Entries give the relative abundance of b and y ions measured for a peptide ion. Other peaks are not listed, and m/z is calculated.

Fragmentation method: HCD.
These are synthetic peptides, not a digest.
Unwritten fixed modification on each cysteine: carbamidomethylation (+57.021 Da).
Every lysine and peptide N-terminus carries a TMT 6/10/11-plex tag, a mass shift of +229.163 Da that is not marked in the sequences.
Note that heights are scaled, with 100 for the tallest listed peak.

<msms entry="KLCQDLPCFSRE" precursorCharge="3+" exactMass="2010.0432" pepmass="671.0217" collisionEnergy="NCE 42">
<x>148.060 294.218 304.162 350.760 391.194 398.176 430.775 494.804 538.262 552.318 587.428 608.860 657.386 698.293 700.512 737.402 795.345 854.452 908.429 1023.456 1103.628 1151.515 1216.712 1311.546 1424.630</x>
<relInt>3 14 2 8 4 1 10 8 5 100 8 15 1 7 2 3 24 1 23 3 7 2 2 2 2</relInt>
<assignment>"y1" "b1²⁺" "y2" "b2²⁺" "y3" "y6²⁺" "b3²⁺" "b4²⁺" "y4" "b5²⁺" "b1" "b6²⁺" "b7²⁺" "y5" "b2" "b8²⁺" "y6" "b10²⁺" "y7" "y8" "b5" "y9" "b6" "y10" "y11"</assignment>
</msms>

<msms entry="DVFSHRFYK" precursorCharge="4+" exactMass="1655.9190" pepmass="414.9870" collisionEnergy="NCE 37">
<x>327.194 345.197 356.205 376.276 421.758 444.266 486.267 490.287 533.803 539.339 591.334 607.338 678.366 686.407</x>
<relInt>6 100 2 16 11 55 3 25 48 9 7 9 2 11</relInt>
<assignment>"y5³⁺" "b1" "y6³⁺" "y1" "y4²⁺" "b2" "b6²⁺" "y5²⁺" "y6²⁺" "y2" "b3" "y7²⁺" "b4" "y3"</assignment>
</msms>

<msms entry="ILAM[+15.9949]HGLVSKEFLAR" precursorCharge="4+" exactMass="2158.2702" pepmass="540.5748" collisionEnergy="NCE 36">
<x>175.119 246.156 343.254 359.240 406.239 434.749 456.338 491.291 495.963 496.808 506.309 527.375 540.324 540.826 551.997 589.858 635.351 646.400 674.411 674.911 743.441 1079.641</x>
<relInt>15 2 10 2 10 16 19 4 15 3 5 56 26 56 2 39 3 33 28 100 17 2</relInt>
<assignment>"y1" "y2" "b1" "y3" "b5²⁺" "b6²⁺" "b2" "b7²⁺" "y11³⁺" "y6²⁺" "y4" "b3" "y7²⁺" "b8²⁺" "b11³⁺" "y8²⁺" "y5" "y9²⁺" "b4" "y10²⁺" "y11²⁺" "y7"</assignment>
</msms>